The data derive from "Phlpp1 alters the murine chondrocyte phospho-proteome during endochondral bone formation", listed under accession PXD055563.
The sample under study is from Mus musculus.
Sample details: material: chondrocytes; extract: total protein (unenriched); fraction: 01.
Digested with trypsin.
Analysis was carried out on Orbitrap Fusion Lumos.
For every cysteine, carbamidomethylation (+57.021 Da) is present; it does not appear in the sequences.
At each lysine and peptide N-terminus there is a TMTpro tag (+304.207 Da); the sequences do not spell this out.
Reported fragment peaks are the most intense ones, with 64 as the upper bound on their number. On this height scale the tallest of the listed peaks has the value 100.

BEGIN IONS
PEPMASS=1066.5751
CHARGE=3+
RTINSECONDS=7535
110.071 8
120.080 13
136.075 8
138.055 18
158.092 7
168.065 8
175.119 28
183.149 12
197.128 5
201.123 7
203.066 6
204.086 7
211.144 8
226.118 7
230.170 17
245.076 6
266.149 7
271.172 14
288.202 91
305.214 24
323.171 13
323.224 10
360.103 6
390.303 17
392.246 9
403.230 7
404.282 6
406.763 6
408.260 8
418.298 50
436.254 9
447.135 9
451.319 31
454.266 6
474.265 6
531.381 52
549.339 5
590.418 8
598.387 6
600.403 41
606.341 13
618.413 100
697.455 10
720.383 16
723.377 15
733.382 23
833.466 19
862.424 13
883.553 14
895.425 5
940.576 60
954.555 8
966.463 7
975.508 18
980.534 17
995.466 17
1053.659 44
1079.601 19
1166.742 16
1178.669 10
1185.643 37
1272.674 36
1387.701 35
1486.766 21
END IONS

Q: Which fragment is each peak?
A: b3+ (618.413); y2+ (288.202); b7+ (940.576); b2+ (531.381); b1+ (418.298); b8+ (1053.659); b3-H2O+ (600.403); y11+ (1185.643); y12+ (1272.674); y13+ (1387.701); y1+ (175.119); cleaved tag (305.214); y7+ (733.382); y14+ (1486.766); y9+ (975.508); a1+ (390.303); b9+ (1166.742); b6+ (883.553); y2-NH3+ (271.172); PPAG internal (323.171); y8+ (862.424); PI-CO internal (183.149); b4-H2O+ (697.455); PPAGL internal (436.254); SDED internal (447.135); PI internal (211.144); a3+ (590.418); PPA internal (266.149); y1-NH3+ (158.092); PAG internal (226.118); LS internal (201.123); y3+ (403.230); y4+ (474.265); DE internal (245.076); SD internal (203.066); DED internal (360.103); PPAGLL internal (549.339)

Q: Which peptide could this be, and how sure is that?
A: ILSPPAGLLSDEDVVDSPILESTAADLR
Est. probability: 99%